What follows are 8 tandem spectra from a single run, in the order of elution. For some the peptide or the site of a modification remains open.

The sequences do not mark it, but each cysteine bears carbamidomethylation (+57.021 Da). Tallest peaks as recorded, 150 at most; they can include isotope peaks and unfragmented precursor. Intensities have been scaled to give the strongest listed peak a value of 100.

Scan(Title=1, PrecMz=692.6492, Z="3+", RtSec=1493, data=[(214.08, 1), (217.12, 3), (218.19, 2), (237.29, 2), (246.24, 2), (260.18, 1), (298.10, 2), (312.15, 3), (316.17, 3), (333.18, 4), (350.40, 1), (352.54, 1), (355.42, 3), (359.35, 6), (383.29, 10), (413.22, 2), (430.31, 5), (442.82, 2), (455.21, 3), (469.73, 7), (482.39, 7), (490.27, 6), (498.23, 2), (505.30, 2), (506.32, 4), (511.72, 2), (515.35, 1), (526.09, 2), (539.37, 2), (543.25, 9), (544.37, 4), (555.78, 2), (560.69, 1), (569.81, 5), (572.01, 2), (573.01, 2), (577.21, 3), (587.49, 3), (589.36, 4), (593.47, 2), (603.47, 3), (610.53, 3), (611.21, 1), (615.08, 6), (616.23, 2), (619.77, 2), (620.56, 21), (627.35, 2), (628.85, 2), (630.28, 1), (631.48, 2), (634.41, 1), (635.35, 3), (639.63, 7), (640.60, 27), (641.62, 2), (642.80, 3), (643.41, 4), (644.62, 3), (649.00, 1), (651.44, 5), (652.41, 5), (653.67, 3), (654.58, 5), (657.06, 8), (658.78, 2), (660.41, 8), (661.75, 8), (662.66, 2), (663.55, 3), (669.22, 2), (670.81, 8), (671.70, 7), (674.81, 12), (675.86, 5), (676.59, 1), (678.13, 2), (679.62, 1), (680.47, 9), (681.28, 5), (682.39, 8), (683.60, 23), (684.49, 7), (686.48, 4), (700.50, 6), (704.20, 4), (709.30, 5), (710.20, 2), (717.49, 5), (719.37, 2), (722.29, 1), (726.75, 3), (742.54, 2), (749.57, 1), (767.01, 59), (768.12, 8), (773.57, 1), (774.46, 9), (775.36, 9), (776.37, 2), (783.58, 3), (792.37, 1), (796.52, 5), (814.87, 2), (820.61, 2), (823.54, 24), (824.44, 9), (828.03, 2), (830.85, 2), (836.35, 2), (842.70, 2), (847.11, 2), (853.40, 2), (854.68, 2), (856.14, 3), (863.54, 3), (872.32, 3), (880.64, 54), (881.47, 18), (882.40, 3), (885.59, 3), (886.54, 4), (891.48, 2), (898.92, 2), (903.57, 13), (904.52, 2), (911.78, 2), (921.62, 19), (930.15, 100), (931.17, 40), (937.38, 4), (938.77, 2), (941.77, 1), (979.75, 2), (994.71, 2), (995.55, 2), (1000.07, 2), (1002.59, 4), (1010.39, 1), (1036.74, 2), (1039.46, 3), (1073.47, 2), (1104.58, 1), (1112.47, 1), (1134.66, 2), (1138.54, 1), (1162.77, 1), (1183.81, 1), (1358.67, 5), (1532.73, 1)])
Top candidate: SEVNIDEDHVYGPDTAGTR at M+1, very high
Mods: none | Elemental formula: C86H131N25O35 | Calculated monoisotopic mass: 2073.9239 Da | Share of listed intensity explained: 38% | Bond coverage: 10 of 18
Peaks accounted for: y17++ (930.15), y14++ (767.01), y16++ (880.64), y15++ (823.54), y6 or y17+++ (620.56), b5 (543.25), y8 (774.46), b12-H2O++ (670.81), y7 (717.49), b10++ (569.81), b11++ (651.44), b4 (430.31), b12 (1358.67), y9 (937.38), y3 (333.18), b5 isotope (544.37), b2 (217.12), b9 (1039.46), b4-NH3 (413.22), y5 (505.30)

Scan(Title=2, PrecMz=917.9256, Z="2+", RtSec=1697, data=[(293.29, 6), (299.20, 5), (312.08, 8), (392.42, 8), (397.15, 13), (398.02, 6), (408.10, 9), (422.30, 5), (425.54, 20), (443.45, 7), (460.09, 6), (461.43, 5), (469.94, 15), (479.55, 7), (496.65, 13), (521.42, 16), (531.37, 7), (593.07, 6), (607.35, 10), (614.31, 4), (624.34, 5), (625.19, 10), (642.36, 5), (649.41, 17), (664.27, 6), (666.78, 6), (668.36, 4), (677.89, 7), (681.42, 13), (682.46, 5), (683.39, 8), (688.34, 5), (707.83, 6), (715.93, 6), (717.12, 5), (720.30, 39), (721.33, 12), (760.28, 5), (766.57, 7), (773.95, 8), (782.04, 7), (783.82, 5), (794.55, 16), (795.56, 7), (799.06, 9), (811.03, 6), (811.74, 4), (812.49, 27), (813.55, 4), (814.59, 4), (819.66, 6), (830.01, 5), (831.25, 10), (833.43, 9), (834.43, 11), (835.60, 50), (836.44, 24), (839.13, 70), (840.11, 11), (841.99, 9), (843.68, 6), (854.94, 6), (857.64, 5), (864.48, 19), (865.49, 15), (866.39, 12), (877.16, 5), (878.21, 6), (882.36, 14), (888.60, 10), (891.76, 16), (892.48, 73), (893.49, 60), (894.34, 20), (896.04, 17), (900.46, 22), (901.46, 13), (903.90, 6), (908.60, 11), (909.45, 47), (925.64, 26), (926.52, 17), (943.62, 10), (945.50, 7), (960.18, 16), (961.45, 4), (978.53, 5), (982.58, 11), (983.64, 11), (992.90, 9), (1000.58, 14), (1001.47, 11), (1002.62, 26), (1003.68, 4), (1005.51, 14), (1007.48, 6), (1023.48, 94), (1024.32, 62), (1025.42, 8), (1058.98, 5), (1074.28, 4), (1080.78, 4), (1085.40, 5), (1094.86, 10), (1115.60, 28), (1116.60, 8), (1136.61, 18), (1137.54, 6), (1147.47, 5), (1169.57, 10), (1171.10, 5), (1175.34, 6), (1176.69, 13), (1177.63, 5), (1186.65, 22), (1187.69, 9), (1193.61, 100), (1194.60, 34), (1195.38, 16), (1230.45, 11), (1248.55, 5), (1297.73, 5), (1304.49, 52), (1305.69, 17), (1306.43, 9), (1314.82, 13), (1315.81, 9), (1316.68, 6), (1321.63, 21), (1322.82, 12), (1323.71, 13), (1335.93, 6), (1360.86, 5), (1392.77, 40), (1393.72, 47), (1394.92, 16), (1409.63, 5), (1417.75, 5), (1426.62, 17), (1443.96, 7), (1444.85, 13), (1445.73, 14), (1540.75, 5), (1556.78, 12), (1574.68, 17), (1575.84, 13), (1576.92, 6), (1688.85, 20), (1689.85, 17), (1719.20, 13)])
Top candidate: SAGGGIAQGLMGN[Deamidated]AQEMNK, high
Mods: deamidation on N13 | Elemental formula: C73H123N23O28S2 | Calculated monoisotopic mass: 1833.8349 Da | Share of listed intensity explained: 49% | Bond coverage: 15 of 18
Peaks accounted for: y11 (1193.61), y9 (1023.48), y8 (892.48), y17++ (839.13), y9 isotope (1024.32), y7 (835.60), y13 (1392.77), y6 (720.30), y11 isotope (1194.60), b13 (1115.60), b10 (812.49), b11-H2O (925.64), y7 isotope (836.44), b14 (1186.65), y12 (1321.63), b18 (1688.85), y10 (1136.61), b16-NH3 (1426.62), y5 (649.41), b17 (1574.68), b18 isotope (1689.85), y4 (521.42), b10-H2O (794.55), y9-H2O (1005.51), b12 (1000.58), b9-H2O (681.42), b15 (1314.82), b17 isotope (1575.84), y6 isotope (721.33), b17-H2O (1556.78), y12 isotope (1322.82), b12-H2O (982.58), b11 (943.62), b14-NH3 (1169.57), b14 isotope (1187.69), b15 isotope (1315.81), y3 (392.42), b13 isotope (1116.60), b6 (443.45), y15++ (782.04), y10 isotope (1137.54), b8 (642.36), b8-H2O (624.34), b15-NH3 (1297.73), b10 isotope (813.55), a8 (614.31)

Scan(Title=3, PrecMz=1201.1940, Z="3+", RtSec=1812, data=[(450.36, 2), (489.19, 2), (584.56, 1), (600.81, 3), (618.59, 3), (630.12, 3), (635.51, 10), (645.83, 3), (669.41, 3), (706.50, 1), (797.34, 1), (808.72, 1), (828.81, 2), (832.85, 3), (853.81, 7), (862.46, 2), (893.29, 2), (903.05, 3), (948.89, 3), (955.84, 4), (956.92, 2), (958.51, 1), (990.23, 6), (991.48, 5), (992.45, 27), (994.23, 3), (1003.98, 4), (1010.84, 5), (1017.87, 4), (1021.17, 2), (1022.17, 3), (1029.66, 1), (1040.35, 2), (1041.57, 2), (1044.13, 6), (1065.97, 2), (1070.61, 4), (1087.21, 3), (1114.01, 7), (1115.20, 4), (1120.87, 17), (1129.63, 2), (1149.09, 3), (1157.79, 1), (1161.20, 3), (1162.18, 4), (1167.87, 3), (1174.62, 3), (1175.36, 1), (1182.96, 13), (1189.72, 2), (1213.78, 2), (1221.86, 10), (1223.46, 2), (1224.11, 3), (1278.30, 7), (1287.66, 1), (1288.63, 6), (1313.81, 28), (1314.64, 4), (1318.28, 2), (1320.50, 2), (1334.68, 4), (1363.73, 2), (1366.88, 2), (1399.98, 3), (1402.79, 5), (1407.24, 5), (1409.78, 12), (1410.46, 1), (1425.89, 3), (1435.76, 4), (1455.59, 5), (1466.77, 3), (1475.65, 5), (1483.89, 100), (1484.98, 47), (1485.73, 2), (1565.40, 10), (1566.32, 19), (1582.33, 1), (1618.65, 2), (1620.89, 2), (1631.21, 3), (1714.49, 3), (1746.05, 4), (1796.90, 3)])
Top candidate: LETQYPGSVALSMGSCDVCGEAGCSRPLGEPCR at M+1, high
Mods: only the fixed ones | Elemental formula: C145H234N44O53S5 | Calculated monoisotopic mass: 3599.5571 Da | Share of listed intensity explained: 34% | Bond coverage: 7 of 32
Peaks accounted for: y28++ (1483.89), y24++ (1313.81), y22++ (1221.86), b5 (635.51), y29++ (1565.40), y23++ (1278.30), y11 (1288.63), y16++ (903.05), b17 (1796.90)

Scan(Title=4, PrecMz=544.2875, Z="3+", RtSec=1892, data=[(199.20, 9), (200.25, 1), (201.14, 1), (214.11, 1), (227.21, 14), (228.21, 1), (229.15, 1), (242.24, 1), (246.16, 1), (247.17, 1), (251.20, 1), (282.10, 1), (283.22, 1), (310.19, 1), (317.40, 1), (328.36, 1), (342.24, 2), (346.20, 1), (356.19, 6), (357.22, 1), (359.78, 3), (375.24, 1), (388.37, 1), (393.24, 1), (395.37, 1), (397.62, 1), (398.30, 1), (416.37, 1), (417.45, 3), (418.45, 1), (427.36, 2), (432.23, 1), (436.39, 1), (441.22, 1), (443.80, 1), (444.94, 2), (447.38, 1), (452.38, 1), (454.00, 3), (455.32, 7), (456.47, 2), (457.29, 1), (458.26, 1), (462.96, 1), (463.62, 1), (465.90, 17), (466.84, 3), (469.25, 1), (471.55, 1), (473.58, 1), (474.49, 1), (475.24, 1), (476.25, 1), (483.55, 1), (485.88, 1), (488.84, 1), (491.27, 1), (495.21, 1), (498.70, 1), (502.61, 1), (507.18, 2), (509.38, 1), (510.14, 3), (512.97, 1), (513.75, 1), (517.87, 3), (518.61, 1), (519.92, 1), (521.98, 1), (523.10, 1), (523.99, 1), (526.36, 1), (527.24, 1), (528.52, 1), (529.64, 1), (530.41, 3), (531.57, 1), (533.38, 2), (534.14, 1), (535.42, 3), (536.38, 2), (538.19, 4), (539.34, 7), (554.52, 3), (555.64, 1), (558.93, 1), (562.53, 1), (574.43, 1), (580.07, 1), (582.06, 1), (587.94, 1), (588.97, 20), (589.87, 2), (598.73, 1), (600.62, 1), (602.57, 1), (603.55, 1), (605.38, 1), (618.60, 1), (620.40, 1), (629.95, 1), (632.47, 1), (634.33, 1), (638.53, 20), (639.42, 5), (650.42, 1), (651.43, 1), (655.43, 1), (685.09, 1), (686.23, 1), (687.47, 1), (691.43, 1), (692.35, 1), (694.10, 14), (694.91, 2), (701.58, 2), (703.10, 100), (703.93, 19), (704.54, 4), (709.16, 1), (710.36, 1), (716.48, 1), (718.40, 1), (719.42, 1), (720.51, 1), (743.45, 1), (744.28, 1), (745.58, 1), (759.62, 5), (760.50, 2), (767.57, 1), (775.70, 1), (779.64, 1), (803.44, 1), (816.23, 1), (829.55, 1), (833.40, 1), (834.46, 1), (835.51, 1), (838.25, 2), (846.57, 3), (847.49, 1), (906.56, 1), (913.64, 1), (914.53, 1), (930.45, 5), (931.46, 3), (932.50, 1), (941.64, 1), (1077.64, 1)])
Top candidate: LLEVVFPN[Deamidated]GEHTFK, very high
Mods: deamidation on N8 | Elemental formula: C77H115N17O22 | Calculated monoisotopic mass: 1629.8403 Da | Share of listed intensity explained: 62% | Bond coverage: 7 of 13
Peaks accounted for: y12++ (703.10), y10++ (588.97), y11++ (638.53), y8++ (465.90), y12-H2O++ (694.10), b2 (227.21), a2 (199.20), y9++ (539.34), b4 (455.32), b3 (356.19), y8 (930.45), y13++ (759.62), y7++ (417.45), y9-H2O++ (530.41), b5 (554.52), y8 isotope (931.46), b4 isotope (456.47), b3 isotope (357.22), b5 isotope (555.64)

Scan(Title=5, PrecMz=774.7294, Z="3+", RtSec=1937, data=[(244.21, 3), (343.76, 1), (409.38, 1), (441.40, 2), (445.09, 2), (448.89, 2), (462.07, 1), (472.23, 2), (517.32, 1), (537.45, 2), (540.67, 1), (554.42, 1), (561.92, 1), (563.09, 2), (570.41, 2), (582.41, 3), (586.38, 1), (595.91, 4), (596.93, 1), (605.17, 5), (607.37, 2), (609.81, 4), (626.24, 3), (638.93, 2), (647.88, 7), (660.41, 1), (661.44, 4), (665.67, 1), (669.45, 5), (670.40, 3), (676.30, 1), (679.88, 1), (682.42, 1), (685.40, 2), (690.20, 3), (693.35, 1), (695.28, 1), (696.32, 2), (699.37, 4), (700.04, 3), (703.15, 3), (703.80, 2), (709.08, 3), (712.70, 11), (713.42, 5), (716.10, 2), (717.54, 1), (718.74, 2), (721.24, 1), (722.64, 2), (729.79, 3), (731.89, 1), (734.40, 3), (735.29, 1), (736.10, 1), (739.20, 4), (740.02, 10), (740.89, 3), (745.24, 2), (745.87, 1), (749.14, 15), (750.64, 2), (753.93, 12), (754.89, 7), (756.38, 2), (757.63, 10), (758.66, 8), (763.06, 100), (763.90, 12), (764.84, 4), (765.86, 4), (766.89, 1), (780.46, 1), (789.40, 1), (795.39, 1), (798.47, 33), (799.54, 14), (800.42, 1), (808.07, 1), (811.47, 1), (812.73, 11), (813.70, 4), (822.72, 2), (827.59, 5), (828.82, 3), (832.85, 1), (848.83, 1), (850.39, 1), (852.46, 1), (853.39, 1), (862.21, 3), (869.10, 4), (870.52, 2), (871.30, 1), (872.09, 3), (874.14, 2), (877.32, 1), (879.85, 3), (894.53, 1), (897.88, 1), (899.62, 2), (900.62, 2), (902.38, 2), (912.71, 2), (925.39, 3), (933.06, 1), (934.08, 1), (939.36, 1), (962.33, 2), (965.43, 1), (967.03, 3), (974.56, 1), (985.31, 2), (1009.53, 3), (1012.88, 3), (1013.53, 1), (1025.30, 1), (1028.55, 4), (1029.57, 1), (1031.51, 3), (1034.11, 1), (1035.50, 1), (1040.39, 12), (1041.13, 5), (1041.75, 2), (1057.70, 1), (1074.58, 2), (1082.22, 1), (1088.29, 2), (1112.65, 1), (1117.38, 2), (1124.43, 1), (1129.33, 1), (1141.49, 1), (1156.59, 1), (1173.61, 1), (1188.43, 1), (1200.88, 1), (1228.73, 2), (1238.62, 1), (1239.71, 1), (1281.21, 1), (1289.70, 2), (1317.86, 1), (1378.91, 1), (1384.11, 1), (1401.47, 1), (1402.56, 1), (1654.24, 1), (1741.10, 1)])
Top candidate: IEDDILVTEN[Deamidated]GPENLSPQIPK, low / IEDDILVTENGPEN[Deamidated]LSPQIPK, very low
Peaks accounted for under the best match: y14++ (763.06), b7 (798.47), b7 isotope (799.54), y14-H2O++ (753.93), b19++ or y19++ (1040.39), y13++ (712.70), y15++ (812.73), y12++ (647.88), y6 (669.45), b15++ (827.59), y16++ (869.10), b9 (1028.55), b6 (699.37), y5 (582.41), y2 (244.21), y8++ (448.89), b9 isotope (1029.57)

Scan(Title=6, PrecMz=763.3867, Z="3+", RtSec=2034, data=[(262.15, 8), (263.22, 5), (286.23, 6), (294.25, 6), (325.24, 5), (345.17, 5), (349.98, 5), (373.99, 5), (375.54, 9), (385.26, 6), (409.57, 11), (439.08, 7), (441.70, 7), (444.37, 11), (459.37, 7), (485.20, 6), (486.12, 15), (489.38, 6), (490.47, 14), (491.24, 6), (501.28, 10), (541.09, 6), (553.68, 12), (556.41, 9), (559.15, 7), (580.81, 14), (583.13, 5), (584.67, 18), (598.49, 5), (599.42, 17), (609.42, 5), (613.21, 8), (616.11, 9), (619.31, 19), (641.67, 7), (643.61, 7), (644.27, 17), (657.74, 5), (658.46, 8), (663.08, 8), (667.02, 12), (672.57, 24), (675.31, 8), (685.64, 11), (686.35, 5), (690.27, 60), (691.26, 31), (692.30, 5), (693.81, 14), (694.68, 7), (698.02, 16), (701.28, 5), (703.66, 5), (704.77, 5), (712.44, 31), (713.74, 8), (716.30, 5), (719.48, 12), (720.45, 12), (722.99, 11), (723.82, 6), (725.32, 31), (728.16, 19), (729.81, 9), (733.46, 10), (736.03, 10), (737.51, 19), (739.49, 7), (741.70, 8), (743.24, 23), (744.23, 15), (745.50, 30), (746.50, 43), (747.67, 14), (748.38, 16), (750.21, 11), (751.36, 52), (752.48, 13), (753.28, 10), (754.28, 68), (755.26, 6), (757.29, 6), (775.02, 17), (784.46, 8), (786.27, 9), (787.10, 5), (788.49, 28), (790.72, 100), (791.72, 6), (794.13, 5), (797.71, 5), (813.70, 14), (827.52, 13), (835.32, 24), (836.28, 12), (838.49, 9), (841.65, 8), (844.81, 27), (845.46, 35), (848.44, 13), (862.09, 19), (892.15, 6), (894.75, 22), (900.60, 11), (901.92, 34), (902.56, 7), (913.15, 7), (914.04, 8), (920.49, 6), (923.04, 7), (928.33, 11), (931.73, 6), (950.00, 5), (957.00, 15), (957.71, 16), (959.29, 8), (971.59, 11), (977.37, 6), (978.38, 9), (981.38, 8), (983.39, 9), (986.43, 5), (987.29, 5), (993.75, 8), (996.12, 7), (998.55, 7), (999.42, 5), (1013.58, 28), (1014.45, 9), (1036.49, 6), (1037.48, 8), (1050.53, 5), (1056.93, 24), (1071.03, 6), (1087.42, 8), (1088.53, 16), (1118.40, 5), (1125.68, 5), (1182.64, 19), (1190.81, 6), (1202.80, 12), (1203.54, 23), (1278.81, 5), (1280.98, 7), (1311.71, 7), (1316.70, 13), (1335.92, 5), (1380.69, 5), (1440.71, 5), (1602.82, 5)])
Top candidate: DVTGLIIDQNIQESAAEDISR at M+1, very high
Mods: none | Elemental formula: C95H159N27O38 | Calculated monoisotopic mass: 2286.1339 Da | Share of listed intensity explained: 29% | Bond coverage: 14 of 20
Peaks accounted for: b15-H2O++ (790.72), y6 (690.27), y16++ (901.92), b7 (712.44), y6 isotope (691.26), y14++ (788.49), b19++ (1013.58), y15++ (844.81), b20++ (1056.93), b16++ (835.32), y5 (619.31), b11 (1182.64), b6 (599.42), b18++ (957.00), b5 (486.12), y4 (490.47), b8 (827.52), y8 (848.44), y12++ (667.02), y10++ (553.68), y2 (262.15), y9 (977.37)

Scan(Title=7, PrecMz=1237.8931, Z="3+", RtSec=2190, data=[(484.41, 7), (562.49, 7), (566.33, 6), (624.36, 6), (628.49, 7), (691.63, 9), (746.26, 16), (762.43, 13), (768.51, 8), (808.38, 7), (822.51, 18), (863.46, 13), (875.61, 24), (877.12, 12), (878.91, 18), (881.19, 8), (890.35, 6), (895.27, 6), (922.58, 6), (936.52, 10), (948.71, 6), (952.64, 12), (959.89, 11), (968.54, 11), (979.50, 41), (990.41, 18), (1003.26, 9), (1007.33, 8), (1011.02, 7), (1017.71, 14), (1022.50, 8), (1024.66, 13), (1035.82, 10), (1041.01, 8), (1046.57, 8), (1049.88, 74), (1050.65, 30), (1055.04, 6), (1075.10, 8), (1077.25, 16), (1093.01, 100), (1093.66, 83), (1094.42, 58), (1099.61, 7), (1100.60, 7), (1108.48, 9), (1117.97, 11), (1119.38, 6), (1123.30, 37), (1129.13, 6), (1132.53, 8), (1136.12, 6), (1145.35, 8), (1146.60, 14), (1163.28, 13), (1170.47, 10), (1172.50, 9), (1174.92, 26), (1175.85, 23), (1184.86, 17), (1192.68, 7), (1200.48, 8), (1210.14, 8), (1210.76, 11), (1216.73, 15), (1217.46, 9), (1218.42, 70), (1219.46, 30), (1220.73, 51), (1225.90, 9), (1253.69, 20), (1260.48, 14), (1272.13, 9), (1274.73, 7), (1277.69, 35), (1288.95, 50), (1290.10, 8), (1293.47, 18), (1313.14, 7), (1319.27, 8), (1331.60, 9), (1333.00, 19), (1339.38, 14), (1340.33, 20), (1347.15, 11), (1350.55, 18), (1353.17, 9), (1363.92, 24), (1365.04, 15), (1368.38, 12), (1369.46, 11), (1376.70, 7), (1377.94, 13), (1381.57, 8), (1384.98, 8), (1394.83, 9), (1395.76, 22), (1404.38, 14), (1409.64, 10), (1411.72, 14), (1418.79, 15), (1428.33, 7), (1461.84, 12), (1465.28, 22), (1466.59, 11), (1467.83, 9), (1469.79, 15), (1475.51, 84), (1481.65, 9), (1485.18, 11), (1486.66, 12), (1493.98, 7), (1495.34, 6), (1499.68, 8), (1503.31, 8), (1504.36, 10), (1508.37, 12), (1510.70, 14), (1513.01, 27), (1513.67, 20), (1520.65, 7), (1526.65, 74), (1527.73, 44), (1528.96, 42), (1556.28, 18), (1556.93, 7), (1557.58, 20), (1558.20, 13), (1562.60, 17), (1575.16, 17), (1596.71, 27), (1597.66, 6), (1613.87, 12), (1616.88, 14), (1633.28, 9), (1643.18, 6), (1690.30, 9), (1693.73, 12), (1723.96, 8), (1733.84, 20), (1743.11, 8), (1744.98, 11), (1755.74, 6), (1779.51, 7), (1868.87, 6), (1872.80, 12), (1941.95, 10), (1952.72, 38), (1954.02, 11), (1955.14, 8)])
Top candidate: NAEGDISGYQQLSYSPEIYNDLTYNIAENADDK at M+1, low / NAEGDISGYQQLSYSPEIYNDITYNIAENADDK at M+1, low
Peaks accounted for under the best match: y19++ (1093.01), b26++ (1475.51), y18++ (1049.88), b14 (1526.65), y21++ (1218.42), b22-H2O++ (1220.73), b14 isotope (1527.73), b18 (1952.72), y26++ (1513.01), b15-NH3 (1596.71), y20++ (1174.92), y8 (875.61), y11 (1253.69), y27++ (1556.28), b25++ (1418.79), b27++ (1510.70), b11-NH3 (1146.60), y7 (762.43), b15 (1613.87), y16++ (936.52), y13 (1481.65), y22++ (1274.73), y5 (562.49), b9-NH3 (890.35), b15-NH3 isotope (1597.66)

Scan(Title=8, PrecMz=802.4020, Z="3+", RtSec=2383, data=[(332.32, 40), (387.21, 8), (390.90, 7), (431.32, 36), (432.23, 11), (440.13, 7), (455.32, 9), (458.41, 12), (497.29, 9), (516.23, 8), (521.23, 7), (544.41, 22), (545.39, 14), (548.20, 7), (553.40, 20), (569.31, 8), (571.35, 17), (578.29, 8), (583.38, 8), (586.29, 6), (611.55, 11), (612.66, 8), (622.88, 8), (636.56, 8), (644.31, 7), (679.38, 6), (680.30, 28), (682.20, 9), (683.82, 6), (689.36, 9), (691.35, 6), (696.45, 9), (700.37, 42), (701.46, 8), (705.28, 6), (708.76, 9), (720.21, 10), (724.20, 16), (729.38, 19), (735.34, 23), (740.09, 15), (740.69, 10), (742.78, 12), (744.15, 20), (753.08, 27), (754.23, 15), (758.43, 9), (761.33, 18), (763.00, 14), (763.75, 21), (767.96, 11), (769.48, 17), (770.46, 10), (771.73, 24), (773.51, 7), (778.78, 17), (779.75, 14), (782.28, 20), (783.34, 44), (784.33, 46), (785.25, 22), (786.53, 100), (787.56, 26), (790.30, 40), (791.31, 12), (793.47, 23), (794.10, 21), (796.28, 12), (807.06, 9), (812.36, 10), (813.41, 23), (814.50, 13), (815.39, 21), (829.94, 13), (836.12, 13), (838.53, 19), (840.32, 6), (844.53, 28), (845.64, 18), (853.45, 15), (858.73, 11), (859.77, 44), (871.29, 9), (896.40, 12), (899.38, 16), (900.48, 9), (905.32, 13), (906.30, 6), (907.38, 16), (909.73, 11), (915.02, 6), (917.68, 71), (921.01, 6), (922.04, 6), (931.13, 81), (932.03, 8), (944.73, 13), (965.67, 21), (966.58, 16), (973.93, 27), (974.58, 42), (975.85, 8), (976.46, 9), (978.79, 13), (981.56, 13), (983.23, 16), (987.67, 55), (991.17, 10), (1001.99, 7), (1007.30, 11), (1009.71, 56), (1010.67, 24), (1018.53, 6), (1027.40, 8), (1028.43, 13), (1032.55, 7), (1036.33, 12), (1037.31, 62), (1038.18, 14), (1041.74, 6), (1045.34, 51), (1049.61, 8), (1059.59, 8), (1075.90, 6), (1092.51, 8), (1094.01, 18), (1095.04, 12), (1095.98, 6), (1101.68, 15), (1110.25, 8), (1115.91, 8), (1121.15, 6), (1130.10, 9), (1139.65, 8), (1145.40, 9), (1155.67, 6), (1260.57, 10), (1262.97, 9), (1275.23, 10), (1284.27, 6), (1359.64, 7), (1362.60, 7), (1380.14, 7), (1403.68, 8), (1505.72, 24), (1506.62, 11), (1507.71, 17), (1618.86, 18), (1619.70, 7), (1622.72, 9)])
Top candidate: DSLAALEISEESEMIGNALVNAK at M+1, very high
Mods: none | Elemental formula: C101H170N26O39S | Calculated monoisotopic mass: 2403.1839 Da | Share of listed intensity explained: 37% | Bond coverage: 15 of 22
Peaks accounted for: y8 (786.53), b18++ (931.13), y17++ (917.68), b20++ (1037.31), y19++ (1009.71), b19++ (987.67), y20++ (1045.34), b7 (700.37), y3 (332.32), y4 (431.32), y14++ (753.08), y8 isotope (787.56), b14 (1505.72), b8 (813.41), y5 (544.41), y7 (729.38), b16++ (838.53), b15 (1618.86), b21++ (1094.01), b6 (571.35), y8-NH3 (769.48), y21++ (1101.68), b8 isotope (814.50), b14 isotope (1506.62), y4 isotope (432.23), y8-NH3 isotope (770.46), y22++ (1145.40), b4 (387.21), b7 isotope (701.46), b15 isotope (1619.70)

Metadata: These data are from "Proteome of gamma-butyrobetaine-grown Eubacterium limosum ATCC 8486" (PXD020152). The sample comes from Eubacterium limosum. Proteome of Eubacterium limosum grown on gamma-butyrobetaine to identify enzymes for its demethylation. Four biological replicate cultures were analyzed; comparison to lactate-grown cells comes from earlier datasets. The protease here was trypsin. Instrument | Orbitrap Fusion. Fragment masses are of low resolution, good to about 0.5 m/z.